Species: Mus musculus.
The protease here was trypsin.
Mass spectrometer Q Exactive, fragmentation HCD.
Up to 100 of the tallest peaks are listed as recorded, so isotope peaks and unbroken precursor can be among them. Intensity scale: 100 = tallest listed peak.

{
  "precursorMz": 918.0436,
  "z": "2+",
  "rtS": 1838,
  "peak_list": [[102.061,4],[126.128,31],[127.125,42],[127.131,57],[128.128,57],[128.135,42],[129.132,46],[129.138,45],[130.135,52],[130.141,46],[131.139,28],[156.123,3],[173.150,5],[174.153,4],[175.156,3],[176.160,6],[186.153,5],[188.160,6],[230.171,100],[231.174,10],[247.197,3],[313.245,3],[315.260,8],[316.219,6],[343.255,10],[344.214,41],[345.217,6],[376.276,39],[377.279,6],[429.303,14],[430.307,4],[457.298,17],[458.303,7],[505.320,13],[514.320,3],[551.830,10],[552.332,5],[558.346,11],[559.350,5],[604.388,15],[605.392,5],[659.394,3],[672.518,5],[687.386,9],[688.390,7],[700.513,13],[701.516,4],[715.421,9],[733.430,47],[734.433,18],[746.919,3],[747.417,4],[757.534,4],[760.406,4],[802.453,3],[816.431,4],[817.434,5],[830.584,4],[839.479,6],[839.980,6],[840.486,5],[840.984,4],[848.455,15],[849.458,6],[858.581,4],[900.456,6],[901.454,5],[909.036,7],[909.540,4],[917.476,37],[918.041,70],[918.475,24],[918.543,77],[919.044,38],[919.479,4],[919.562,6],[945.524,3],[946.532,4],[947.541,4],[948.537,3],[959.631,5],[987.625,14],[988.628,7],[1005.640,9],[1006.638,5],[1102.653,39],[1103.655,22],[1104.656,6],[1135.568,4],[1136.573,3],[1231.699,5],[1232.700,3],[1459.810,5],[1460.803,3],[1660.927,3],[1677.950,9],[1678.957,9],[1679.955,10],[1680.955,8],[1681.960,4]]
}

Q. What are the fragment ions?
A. 126.128: reporter ion; 127.125: reporter ion; 127.131: reporter ion; 128.128: reporter ion; 128.135: reporter ion; 129.132: reporter ion; 129.138: reporter ion; 130.135: reporter ion; 130.141: reporter ion; 131.139: reporter ion; 230.171: tag ion; 231.174: tag ion M+1; 315.260: a1; 343.255: b1; 376.276: y1; 377.279: y1 M+1; 505.320: y2; 551.830: b6++; 552.332: b6++ M+1; 604.388: y3; 605.392: y3 M+1; 672.518: a2; 700.513: b2; 701.516: b2 M+1; 715.421: y4-H2O; 733.430: y4; 734.433: y4 M+1; 746.919: y9++; 747.417: y9++ M+1; 757.534: b3; 830.584: a4; 848.455: y5; 849.458: y5 M+1; 858.581: b4; 909.036: p-H2O++; 909.540: p-H2O++ M+1; 918.041: p++; 918.543: p++ M+1; 919.044: p++ M+2; 959.631: a5; 987.625: b5; 988.628: b5 M+1; 1102.653: b6; 1103.655: b6 M+1; 1104.656: b6 M+2; 1135.568: y8; 1136.573: y8 M+1; 1231.699: b7; 1232.700: b7 M+1; 1459.810: b9; 1460.803: b9 M+1

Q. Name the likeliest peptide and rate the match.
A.
- (+229.16)-LK(+229.16)GTEDEVEK(+229.16) 99%

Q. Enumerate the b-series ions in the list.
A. b1, b2, b3, b4, b5, b6, b7 and b9.